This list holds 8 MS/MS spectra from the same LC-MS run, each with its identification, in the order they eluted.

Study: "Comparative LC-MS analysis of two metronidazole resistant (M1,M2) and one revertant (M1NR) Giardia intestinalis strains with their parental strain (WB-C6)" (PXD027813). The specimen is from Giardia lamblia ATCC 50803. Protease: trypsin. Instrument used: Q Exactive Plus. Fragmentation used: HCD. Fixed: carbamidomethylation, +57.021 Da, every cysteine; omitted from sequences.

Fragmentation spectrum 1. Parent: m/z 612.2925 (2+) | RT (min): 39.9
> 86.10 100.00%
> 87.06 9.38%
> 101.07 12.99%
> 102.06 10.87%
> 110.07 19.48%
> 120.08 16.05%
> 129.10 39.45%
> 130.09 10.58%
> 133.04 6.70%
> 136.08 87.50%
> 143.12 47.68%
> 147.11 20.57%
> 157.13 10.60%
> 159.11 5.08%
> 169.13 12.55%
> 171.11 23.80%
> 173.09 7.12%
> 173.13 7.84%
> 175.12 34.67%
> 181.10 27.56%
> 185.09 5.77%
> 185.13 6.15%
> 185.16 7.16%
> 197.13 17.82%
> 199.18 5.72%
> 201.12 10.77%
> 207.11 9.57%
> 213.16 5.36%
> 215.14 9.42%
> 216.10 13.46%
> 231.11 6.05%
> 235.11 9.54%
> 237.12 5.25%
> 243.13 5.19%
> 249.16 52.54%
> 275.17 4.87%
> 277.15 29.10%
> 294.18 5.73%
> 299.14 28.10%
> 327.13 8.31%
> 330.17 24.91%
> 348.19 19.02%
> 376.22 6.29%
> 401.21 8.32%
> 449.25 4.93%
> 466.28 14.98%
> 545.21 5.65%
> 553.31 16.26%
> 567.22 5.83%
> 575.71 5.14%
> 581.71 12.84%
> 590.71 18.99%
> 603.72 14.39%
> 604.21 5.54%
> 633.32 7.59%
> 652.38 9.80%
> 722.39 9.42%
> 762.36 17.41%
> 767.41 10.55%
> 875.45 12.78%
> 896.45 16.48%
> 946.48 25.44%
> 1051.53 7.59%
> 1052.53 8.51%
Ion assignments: 136.08 = Imm-Y; 175.12 = y1; 299.14 = a2; 896.45 = y8; 553.31 = y5; 466.28 = y4; 102.06 = Imm-E; 767.41 = y7; 652.38 = y6; 327.13 = b2; 449.25 = y4-NH3
Peptide matches:
- YYEDVSPPPR selected as M+1 (95%)
Source protein: Ankyrin repeat protein 1 (GL50803_0010911, A8B805); Species: Giardia intestinalis

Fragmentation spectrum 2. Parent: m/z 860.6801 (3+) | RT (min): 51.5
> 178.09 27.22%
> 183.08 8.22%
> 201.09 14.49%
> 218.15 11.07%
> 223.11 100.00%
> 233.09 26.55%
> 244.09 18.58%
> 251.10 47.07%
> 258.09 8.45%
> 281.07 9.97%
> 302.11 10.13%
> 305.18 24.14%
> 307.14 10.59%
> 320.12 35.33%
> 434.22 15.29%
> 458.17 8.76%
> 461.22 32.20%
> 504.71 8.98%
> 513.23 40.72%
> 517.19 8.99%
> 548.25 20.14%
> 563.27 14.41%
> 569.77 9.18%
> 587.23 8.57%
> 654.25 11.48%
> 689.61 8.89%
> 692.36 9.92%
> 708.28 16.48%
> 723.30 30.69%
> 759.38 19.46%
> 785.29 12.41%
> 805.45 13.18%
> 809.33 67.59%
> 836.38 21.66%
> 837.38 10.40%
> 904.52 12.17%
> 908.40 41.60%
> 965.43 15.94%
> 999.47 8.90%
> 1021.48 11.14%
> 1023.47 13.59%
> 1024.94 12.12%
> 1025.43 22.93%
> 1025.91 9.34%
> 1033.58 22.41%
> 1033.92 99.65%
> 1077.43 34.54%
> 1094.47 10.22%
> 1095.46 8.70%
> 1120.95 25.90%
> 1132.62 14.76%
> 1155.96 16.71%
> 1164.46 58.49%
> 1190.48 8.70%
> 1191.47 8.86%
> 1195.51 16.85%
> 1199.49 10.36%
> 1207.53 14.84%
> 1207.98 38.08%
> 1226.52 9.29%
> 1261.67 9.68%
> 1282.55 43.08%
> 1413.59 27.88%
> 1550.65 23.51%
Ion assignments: 223.11 = a2; 1033.92 = y17^2+; 1164.46 = y20^2+; 251.10 = b2; 1282.55 = y11; 1207.98 = y21^2+; 320.12 = b3-H2O; 1077.43 = y18^2+; 723.30 = y6; 1413.59 = y12; 233.09 = b2-H2O; 1120.95 = y19^2+; 305.18 = y3; 1550.65 = y13; 836.38 = y7; 1195.51 = y10; 1155.96 = y20-NH3^2+; 965.43 = y8; 434.22 = y4; 563.27 = y5; 785.29 = int(PCMQHM); 654.25 = int(PCMQH); 218.15 = y2; 1094.47 = y9; 517.19 = int(PCMQ); 258.09 = int(PC)
Peptide matches:
- YSSSSPCMQHMSTEELCEESAK selected as M+2 (99%)
Source protein: Kinase, SCY1 (GL50803_008805, A8BGL6); Species: Giardia intestinalis

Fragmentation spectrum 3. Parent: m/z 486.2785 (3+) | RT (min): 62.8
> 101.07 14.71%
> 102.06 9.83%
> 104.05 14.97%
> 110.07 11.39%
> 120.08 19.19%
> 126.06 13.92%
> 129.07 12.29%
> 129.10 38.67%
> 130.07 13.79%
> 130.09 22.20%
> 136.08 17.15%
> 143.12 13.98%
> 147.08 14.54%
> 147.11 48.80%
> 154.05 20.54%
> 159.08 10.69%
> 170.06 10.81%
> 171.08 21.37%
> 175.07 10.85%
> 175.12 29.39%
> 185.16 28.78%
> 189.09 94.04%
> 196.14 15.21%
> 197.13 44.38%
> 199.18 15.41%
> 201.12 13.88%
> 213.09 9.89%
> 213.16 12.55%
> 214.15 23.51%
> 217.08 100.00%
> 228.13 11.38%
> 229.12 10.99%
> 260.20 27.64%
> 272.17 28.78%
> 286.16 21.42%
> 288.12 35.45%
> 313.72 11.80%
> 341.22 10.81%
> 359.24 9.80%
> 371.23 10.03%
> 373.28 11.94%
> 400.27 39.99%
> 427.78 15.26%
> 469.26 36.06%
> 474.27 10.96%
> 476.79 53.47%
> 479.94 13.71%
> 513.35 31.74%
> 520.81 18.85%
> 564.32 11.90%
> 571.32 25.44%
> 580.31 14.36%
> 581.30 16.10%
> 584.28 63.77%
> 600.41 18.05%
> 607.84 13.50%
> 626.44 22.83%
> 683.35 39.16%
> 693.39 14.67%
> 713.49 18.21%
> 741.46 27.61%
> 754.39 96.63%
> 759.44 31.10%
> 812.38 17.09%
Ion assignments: 400.27 = y3; 513.35 = y4; 175.12 = y1; 272.17 = y2; 741.46 = y6; 214.15 = a2; 626.44 = y5; 520.81 = y9^2+; 812.38 = b8-H2O; 427.78 = y7^2+; 101.07 = a1; 479.94 = precursor-H2O^3+; 607.84 = y11^2+; 564.32 = y10^2+; 313.72 = y5^2+; 371.23 = y6^2+
Peptide matches:
- QLSSADLDLIKPR selected as M+1 (99%)
Source protein: Uncharacterized protein (GL50803_008726, A8BUF3); Species: Giardia intestinalis

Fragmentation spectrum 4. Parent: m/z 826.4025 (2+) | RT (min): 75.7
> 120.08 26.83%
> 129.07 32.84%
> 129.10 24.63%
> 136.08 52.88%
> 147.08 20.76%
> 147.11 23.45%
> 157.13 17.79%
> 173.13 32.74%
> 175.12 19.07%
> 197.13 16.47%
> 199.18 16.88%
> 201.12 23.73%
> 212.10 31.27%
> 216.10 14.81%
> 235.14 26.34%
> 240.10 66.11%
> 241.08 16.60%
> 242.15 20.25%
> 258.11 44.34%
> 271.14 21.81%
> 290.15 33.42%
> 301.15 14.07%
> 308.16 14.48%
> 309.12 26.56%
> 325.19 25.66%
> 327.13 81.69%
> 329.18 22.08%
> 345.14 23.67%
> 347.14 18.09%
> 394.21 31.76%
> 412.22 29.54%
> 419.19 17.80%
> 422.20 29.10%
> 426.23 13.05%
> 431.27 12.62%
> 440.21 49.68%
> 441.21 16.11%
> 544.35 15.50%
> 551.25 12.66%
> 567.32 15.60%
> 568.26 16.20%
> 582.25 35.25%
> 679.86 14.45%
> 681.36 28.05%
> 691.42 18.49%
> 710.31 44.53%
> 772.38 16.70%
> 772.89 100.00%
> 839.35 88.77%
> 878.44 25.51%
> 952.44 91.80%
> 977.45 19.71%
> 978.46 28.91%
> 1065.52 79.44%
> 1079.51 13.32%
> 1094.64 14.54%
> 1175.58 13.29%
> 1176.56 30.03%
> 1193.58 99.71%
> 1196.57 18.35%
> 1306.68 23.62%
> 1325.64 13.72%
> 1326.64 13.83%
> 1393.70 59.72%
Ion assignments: 1193.58 = y9; 952.44 = y7; 839.35 = y6; 327.13 = b3-H2O; 1065.52 = y8; 240.10 = b2-H2O; 1393.70 = y11; 136.08 = Imm-Y; 440.21 = b4-H2O; 710.31 = y5; 258.11 = b2; 582.25 = y4; 290.15 = y2; 173.13 = int(SI-CO); 1176.56 = y9-NH3; 681.36 = b6-H2O; 201.12 = int(SI); 345.14 = b3; 1306.68 = y10; 329.18 = int(QSI); 242.15 = int(IQ); 419.19 = y3; 241.08 = b2-NH3; 216.10 = int(QS); 1175.58 = y9-H2O
Peptide matches:
- EQSIQLLEQYERD selected as M+1 (99%)
Source protein: Ankyrin repeat protein 1 (GL50803_0015410, A0A644F070); Species: Giardia intestinalis

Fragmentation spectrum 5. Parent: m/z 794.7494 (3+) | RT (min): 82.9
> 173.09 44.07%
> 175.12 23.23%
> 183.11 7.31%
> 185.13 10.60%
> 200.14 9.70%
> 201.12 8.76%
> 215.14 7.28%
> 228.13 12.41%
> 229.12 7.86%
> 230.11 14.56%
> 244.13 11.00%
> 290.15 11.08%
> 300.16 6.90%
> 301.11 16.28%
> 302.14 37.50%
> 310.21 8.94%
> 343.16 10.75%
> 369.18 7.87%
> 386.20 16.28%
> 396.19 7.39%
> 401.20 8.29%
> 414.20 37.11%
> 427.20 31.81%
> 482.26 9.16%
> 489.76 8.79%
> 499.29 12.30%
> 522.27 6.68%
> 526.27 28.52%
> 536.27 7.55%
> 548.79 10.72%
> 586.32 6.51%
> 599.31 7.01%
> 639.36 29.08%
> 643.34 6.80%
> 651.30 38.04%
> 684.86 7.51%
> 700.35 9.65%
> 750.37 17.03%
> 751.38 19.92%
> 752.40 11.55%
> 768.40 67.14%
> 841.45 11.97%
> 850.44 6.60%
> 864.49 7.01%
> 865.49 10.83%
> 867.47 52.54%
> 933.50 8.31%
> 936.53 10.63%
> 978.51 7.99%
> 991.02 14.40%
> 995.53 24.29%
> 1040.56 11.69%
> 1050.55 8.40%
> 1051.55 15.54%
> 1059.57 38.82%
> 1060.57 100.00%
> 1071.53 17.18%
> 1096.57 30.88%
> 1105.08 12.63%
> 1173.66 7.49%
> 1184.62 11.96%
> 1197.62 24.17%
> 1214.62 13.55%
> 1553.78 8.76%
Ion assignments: 768.40 = y6; 867.47 = y7; 173.09 = b2; 302.14 = b3; 427.20 = y3; 1096.57 = y9; 639.36 = y5; 526.27 = y4; 995.53 = y8; 1197.62 = y10; 175.12 = y1; 1071.53 = b10; 230.11 = int(TQ); 991.02 = y17^2+; 1105.08 = y19^2+; 228.13 = int(QV); 841.45 = y14^2+; 1184.62 = b11; 1040.56 = y18^2+; 290.15 = y2; 548.79 = y9^2+; 185.13 = int(AL); 200.14 = int(QV-CO); 700.35 = b7; 489.76 = y8-NH3^2+; 201.12 = int(EV-CO); 1553.78 = y13; 933.50 = y16^2+; 401.20 = b4; 978.51 = y8-NH3; 229.12 = int(EV); 536.27 = b10^2+; 684.86 = b13-H2O^2+; 215.14 = int(LT); 599.31 = y10^2+; 300.16 = int(AEV); 643.34 = b12^2+; 850.44 = y7-NH3
Peptide matches:
- TAEVDALKNELTTQVELVHDR selected as M+1 (99%)
Source protein: Ankyrin repeat protein 3 (GL50803_0061564, A0A644EY11); Species: Giardia intestinalis

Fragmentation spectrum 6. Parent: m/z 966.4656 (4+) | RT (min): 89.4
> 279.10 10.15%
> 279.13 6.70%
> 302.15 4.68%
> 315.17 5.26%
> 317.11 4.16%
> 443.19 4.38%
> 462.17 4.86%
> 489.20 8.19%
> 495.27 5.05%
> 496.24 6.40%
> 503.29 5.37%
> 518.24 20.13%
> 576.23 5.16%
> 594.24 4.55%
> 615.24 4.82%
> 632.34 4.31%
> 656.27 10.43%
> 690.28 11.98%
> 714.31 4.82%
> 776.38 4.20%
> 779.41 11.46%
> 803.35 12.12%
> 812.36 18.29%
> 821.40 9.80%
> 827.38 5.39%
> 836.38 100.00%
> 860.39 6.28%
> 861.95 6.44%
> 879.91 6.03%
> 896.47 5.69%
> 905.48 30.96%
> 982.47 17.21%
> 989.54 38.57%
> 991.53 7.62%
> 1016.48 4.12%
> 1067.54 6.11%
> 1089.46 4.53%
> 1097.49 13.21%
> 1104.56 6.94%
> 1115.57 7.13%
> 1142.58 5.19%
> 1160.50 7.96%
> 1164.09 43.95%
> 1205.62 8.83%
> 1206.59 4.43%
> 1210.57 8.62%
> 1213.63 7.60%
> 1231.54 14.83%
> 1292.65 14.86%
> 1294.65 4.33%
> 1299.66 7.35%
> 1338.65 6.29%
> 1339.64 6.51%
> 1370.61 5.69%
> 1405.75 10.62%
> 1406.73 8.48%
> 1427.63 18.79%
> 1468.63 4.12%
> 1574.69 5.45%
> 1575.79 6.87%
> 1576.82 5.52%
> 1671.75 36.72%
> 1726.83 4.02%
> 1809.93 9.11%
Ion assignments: 1164.09 = y21^2+; 989.54 = y8; 905.48 = y16^2+; 518.24 = int(PPHAD); 1292.65 = y11; 803.35 = b7-H2O; 690.28 = b6-H2O; 779.41 = y6; 1405.75 = y12; 279.10 = int(YD); 1205.62 = y10; 489.20 = b4-H2O; 1213.63 = y22^2+; 1299.66 = y24^2+; 1115.57 = y20^2+; 1104.56 = y9; 896.47 = y16-H2O^2+; 503.29 = y4; 315.17 = int(SNI); 576.23 = b5-H2O; 495.27 = y8^2+; 594.24 = b5; 632.34 = y5; 317.11 = int(DSN); 1726.83 = y33-NH3^2+
Peptide matches:
- EVYDSNIAANDAGDVPPHADPHGILSTDPIFESIQR selected as M+2 (90%)
Source protein: Ankyrin repeat protein 1 (GL50803_0088369, A8BPT8); Species: Giardia intestinalis

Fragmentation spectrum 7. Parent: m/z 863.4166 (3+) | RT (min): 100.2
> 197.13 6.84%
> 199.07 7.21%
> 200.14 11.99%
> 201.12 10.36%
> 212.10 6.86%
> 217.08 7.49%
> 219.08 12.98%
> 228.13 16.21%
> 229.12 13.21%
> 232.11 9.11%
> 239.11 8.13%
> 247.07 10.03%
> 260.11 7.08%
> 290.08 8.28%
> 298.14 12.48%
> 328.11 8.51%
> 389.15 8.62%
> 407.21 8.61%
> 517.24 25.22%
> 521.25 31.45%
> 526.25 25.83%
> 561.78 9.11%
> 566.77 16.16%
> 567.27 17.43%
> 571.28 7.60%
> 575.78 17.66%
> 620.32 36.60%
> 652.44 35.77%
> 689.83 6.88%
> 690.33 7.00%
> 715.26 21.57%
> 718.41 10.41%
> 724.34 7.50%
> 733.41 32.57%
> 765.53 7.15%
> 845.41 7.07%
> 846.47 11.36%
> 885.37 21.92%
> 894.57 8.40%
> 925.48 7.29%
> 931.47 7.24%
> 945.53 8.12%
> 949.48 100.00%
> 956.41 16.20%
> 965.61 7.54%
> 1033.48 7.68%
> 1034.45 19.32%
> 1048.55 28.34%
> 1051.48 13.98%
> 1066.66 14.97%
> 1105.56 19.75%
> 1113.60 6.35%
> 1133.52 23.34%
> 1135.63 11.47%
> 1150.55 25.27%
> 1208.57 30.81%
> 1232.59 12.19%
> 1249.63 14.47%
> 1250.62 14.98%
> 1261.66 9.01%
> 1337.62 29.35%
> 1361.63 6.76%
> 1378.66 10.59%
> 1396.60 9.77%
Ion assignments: 949.48 = y8; 620.32 = y5; 733.41 = y6; 521.25 = y4; 1208.57 = y10; 1337.62 = y11; 1048.55 = y9; 526.25 = b10^2+; 1150.55 = b11; 517.24 = b10-H2O^2+; 1133.52 = b11-NH3; 1034.45 = b10-NH3; 575.78 = b11^2+; 567.27 = b11-NH3^2+; 228.13 = b2; 566.77 = b11-H2O^2+; 1250.62 = b12 13C; 1249.63 = b12; 1051.48 = b10; 229.12 = int(VE); 1232.59 = b12-NH3; 200.14 = a2; 1378.66 = b13; 201.12 = int(VE-CO); 232.11 = int(CV-CO); 389.15 = int(VEC); 407.21 = y3; 290.08 = int(EC); 239.11 = int(HT); 217.08 = int(SE); 931.47 = y8-H2O; 199.07 = int(SE-H2O); 260.11 = int(CV); 845.41 = y7-NH3; 690.33 = b13^2+ 13C; 689.83 = b13^2+; 1361.63 = b13-NH3
Peptide matches:
- QVINHTGEGDVVECVSELVNTMR selected as M+2 (99%)
Source protein: Ankyrin repeat protein 3 (GL50803_0012139, A8B9H1); Species: Giardia intestinalis

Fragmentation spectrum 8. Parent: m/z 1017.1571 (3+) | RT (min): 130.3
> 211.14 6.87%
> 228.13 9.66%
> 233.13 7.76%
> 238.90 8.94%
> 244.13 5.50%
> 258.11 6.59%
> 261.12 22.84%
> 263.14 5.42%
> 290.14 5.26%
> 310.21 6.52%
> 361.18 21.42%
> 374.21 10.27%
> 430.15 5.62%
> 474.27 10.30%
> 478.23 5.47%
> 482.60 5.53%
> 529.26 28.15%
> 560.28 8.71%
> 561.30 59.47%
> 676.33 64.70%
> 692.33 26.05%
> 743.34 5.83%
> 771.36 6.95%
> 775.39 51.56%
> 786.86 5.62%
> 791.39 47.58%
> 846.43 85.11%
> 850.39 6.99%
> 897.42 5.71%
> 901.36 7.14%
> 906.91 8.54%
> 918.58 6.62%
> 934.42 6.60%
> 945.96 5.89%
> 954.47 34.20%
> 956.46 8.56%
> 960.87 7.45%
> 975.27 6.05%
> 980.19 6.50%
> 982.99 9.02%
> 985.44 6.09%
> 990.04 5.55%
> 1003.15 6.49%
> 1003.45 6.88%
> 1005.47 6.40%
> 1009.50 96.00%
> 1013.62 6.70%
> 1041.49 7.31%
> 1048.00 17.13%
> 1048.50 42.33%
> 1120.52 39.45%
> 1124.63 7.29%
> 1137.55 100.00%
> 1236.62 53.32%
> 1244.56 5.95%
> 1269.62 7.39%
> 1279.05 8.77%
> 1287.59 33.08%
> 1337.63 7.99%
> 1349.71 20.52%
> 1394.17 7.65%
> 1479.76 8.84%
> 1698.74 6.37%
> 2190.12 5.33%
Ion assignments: 1137.55 = y10; 1009.50 = y9; 846.43 = y8; 676.33 = y6; 561.30 = y5; 1236.62 = y11; 775.39 = y7; 791.39 = b7; 1120.52 = y10-NH3; 954.47 = b8; 1287.59 = b23^2+; 529.26 = b5; 692.33 = b6; 361.18 = y3; 1349.71 = y12; 474.27 = y4; 228.13 = int(VQ); 560.28 = y10-H2O^2+; 1041.49 = b9; 258.11 = int(QE); 1698.74 = b15; 897.42 = b16-H2O^2+; 244.13 = b2; 478.23 = int(YSVQ); 263.14 = int(VY); 290.14 = y2
Peptide matches:
- DKADVYVYSVQEGDELVQYAVDSIADR selected as M+2 (98%)
Source protein: isoleucine--tRNA ligase (GL50803_00104173, E2RU41); Species: Giardia intestinalis